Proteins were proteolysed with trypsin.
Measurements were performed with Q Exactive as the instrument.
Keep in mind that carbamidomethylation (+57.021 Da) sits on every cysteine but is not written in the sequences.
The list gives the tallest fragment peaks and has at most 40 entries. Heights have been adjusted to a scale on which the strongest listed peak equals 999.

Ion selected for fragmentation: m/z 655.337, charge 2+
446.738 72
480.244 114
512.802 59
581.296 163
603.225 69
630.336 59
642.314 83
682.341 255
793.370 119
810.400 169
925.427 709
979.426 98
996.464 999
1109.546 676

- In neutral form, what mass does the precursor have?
  1308.659 Da, calculated as (m/z − 1.00728) × 2.

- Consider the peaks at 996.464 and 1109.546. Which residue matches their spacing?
  The residue mass of leucine or isoleucine (L/I) is 113.084, which matches the gap of 113.082.

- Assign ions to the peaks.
  480.244 = y4, 581.296 = y5, 682.341 = y6, 793.370 = y7-NH3, 810.400 = y7, 925.427 = y8, 996.464 = y9, 1109.546 = y10

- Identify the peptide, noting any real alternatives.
  VTLADQTTFDAK
How sure: almost certain, 99%
Competing matches: n/a